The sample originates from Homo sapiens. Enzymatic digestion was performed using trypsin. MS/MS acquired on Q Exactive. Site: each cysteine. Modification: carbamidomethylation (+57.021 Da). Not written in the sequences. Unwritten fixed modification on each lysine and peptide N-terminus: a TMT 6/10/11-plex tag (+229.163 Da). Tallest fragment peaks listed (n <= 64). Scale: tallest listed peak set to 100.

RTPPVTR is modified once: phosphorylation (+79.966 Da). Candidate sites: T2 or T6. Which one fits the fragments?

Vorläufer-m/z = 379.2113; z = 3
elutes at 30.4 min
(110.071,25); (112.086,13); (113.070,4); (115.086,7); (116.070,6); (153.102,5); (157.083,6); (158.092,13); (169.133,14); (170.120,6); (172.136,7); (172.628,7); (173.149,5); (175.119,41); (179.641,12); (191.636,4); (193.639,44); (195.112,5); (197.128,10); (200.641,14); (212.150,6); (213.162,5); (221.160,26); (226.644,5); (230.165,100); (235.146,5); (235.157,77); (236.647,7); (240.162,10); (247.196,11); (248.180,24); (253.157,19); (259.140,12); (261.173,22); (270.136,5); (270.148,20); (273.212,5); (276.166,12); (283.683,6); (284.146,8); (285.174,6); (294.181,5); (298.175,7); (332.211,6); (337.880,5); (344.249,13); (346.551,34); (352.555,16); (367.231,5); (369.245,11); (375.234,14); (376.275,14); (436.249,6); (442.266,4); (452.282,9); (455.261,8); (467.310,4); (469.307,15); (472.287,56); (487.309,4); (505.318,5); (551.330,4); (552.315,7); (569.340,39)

Evidence: y3 at 375.234, y4 at 472.287 and y5 at 569.340. Fits T2. Does not fit T6. The position is T2, as in RT[Phospho]PPVTR.

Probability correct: 99%
Peak labels: 112.086 imm R-NH3; 158.092 y1-NH3; 169.133 internal-PV-CO; 175.119 y1; 193.639 b1 2+; 195.112 internal-PP; 197.128 internal-PV; 235.157 b2-H3PO4 2+; 236.647 y4 2+; 259.140 y2-NH3; 276.166 y2; 283.683 b3-H3PO4 2+; 284.146 b2 2+; 285.174 y5 2+; 294.181 internal-PPV; 298.175 internal-PVT; 332.211 b4-H3PO4 2+; 346.551 p-H3PO4 3+; 375.234 y3; 455.261 y4-NH3; 469.307 b2-H3PO4; 472.287 y4; 551.330 y5-H2O; 552.315 y5-NH3; 569.340 y5